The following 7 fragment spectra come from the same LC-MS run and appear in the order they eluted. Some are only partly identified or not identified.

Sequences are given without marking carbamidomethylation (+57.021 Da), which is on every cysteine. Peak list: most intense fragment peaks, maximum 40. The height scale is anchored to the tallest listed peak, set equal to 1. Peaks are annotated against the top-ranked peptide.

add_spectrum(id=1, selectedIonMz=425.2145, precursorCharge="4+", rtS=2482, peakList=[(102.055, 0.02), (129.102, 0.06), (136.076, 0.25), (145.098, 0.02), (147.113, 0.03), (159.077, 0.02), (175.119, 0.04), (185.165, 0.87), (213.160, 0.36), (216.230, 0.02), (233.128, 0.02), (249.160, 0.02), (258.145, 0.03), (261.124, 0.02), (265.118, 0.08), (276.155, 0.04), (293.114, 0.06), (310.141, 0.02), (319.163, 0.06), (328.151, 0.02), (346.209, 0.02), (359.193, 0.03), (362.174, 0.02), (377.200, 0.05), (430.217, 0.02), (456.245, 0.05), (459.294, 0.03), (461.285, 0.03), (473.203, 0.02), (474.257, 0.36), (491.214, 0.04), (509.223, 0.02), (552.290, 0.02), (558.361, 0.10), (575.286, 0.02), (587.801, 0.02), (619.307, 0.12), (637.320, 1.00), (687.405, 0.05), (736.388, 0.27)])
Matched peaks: 136.08: Imm-Y, 175.12: y1, 461.29: y4, 102.06: Imm-E, 159.08: b2, 430.22: y8-H2O^2
ID: TGEEKYIEESAASKR [0.60]
Probably mixed in: IVYPTEK, charge 2, m/z 425.24; its peaks: 147.11: y1, 213.16: b2, 276.16: y2, 377.20: y3, 474.26: y4, 637.32: y5, 736.39: y6

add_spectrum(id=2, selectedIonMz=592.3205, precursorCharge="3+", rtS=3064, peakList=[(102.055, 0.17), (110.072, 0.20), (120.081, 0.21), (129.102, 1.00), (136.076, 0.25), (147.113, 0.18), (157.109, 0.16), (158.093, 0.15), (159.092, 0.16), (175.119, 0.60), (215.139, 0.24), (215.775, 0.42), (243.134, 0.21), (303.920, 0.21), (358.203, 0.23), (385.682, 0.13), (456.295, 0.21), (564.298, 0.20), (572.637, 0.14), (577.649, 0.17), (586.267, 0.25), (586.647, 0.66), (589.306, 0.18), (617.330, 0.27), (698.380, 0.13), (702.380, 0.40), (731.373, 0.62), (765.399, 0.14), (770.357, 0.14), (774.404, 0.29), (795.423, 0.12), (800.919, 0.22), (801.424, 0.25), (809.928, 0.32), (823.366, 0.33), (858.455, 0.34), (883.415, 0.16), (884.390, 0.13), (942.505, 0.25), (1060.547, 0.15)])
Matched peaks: 586.65: precursor-NH3^3, 175.12: y1, 702.38: y6, 809.93: y14^2, 774.40: y13^2, 136.08: Imm-Y, 801.42: y14-NH3^2, 358.20: b6^2, 800.92: b14^2, 120.08: Imm-F, 589.31: y5, 157.11: y1-H2O, 1060.55: y9, 158.09: y1-NH3, 765.40: b13^2, 698.38: b6-NH3, 795.42: b7-NH3
ID: RAPYARPNFLQNTAR [0.99]
Organism: Mus musculus

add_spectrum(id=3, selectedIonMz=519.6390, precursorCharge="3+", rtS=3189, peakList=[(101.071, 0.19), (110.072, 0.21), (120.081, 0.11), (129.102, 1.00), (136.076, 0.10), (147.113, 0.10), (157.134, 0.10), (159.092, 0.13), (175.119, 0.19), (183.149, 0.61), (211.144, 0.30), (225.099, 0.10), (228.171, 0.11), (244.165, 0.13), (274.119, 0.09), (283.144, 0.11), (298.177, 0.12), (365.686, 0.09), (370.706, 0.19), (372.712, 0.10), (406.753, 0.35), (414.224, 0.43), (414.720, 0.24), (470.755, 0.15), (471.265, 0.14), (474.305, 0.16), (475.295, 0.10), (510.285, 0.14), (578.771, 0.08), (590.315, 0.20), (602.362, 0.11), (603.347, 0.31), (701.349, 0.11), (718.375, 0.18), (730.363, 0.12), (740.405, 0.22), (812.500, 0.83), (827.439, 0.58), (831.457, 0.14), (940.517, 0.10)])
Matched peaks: 129.10: b2^2, 590.32: y5, 101.07: Imm-Q, 718.38: y6, 831.46: y7, 701.35: y6-NH3, 147.11: y1
ID: KKLEVQLQDLQSK [0.99]
Organism: Mus musculus

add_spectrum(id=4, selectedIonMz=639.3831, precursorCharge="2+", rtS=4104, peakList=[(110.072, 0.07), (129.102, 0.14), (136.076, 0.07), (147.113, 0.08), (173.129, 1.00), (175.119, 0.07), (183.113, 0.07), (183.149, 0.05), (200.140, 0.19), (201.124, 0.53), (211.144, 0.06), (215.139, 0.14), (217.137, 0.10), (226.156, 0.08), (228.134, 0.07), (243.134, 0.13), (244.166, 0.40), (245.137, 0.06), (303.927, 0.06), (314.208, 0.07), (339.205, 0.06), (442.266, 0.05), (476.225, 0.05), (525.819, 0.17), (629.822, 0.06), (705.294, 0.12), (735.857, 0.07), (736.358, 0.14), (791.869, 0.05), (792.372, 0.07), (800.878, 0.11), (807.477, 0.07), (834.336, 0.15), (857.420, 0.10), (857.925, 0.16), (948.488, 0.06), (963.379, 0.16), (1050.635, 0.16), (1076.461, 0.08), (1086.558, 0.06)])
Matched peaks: 244.17: y2, 200.14: a2, 525.82: y9^2, 1050.64: y9, 129.10: y1-H2O, 147.11: y1, 226.16: y2-H2O, 228.13: b2, 807.48: b7, 339.21: int(PLQ)
ID: QVPLQLQQVPK [0.90]
Organism: Mus musculus
Probably mixed in: SLIEEGGDWDR, charge 2, m/z 638.79; its peaks: 175.12: y1, 201.12: b2, 314.21: b3, 476.23: y3, 705.29: y6, 834.34: y7, 963.38: y8, 1076.46: y9

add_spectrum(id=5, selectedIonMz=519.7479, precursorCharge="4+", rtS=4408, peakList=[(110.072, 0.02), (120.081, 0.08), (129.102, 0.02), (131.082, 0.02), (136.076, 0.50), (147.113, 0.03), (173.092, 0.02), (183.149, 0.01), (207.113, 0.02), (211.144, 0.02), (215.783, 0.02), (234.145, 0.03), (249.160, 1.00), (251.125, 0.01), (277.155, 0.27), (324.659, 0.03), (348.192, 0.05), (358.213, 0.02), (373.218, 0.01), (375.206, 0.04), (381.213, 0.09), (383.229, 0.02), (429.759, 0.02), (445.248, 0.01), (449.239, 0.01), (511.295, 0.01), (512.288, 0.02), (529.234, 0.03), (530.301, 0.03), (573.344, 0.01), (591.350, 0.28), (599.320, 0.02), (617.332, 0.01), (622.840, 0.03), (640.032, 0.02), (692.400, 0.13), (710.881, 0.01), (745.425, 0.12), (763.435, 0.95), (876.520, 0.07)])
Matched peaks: 120.08: Imm-F, 375.21: y3, 529.23: b5, 147.11: y1, 129.10: y1-H2O, 110.07: Imm-H
ID: GDREAFEETHLTSLDPMK [0.60]

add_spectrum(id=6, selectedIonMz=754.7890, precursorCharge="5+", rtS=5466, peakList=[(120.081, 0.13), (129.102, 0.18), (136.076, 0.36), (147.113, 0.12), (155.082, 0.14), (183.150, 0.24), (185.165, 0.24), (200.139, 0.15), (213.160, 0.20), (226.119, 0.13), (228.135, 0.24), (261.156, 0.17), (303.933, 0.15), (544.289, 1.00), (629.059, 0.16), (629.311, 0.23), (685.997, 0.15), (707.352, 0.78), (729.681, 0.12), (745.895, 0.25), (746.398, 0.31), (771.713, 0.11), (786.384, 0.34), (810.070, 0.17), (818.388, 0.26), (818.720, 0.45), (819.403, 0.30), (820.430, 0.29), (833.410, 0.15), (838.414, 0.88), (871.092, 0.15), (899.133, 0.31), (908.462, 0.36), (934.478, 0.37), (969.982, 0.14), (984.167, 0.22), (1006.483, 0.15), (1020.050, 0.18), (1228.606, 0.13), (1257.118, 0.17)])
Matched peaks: 544.29: y4, 838.41: b22^3, 707.35: y5, 934.48: y7, 908.46: b24^3, 136.08: Imm-Y, 786.38: b20^3, 746.40: b13-NH3^2+i, 819.40: b21^3, 820.43: y6, 745.90: b13-NH3^2, 228.14: int(LN), 984.17: b26^3, 129.10: y1-H2O, 261.16: y2, 1257.12: b22^2, 200.14: int(LN-CO), 686.00: b17^3, 155.08: int(GP), 1228.61: b21^2, 147.11: y1, 729.68: b18^3
ID: VPLKHEYIENVGQCHNHMIGVGPILNIYPWNK [0.90]
Organism: Mus musculus

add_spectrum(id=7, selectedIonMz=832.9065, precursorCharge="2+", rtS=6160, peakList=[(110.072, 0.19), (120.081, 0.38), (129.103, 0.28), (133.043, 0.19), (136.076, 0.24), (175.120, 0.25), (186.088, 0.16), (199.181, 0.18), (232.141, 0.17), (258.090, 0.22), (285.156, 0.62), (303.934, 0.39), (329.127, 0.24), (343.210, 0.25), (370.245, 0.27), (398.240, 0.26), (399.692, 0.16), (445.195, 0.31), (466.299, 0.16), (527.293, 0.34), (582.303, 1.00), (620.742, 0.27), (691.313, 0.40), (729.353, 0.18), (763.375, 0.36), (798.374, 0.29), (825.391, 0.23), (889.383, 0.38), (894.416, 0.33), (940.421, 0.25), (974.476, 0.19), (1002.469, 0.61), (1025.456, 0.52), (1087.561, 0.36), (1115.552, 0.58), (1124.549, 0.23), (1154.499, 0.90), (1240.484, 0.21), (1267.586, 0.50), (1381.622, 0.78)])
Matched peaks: 582.30: y5-H2O, 1154.50: y9, 285.16: b3, 1025.46: y8, 1267.59: y10, 763.38: y6, 894.42: y7, 370.25: a4, 398.24: b4, 175.12: y1, 343.21: y3, 136.08: Imm-Y
ID: LGNLLEMMYQEPAR [0.90]
Organism: Mus musculus

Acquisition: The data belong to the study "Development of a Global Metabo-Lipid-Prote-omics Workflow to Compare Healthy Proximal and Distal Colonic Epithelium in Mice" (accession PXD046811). The specimen is from Mus musculus. The sample: genotype: wild type; health: healthy. Proteins were proteolysed with trypsin. Instrument: Q Exactive HF-X, HCD.